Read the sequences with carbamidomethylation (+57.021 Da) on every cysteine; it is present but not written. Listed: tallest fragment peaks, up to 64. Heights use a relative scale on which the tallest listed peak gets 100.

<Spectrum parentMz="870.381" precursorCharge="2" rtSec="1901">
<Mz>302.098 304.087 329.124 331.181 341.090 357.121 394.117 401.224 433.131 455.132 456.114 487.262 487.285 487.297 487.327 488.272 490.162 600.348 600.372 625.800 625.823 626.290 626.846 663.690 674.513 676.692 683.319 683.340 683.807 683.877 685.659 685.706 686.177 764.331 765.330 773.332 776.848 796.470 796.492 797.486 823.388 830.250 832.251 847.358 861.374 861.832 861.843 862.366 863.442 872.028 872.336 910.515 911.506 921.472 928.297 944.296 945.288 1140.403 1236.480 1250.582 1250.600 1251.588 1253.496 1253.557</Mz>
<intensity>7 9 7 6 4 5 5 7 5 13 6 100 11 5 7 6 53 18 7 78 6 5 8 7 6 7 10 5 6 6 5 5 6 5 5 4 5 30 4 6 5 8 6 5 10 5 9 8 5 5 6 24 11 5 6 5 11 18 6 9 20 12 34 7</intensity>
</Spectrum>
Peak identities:
| m/z | ion |
|---|---|
| 487.262 | y4 |
| 600.348 | y5 |
| 796.470 | y7 |
| 910.515 | y8 |
| 1250.600 | y10 |
| 625.800 | y10^2 |
| 683.319 | y11^2 |
| 490.162 | b5 |
| 830.250 | b7 |
| 944.296 | b8 |
| 1140.403 | b10 |
| 1253.496 | b11 |
| 357.121 | b4-18 |
| 1236.480 | b11-17 |
| 861.374 | parent-18^2 |
| 302.098 | int DAD |
| 341.090 | int PY[Phospho] |
| 455.132 | int PY[Phospho]N |
Rank 1: GMDADPY[Phospho]NPVLPTNR
Reliability: 90%
Not ruled out: -
Formula: C71H111N20O27PS
Explained intensity: 60%
Bonds covered: 6 of 14
Species: Homo sapiens
Observed mass: 1738.747 Da
Stretches of unproven order: G1-A4, P6-Y7, P9-V10, P12-R15

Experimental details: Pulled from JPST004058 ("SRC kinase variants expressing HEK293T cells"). Sample origin: Homo sapiens. The sample: strain: HEK293T; material: cell lysate; extract: TiO2 phosphopeptide enrichment. Cleavage enzyme: trypsin.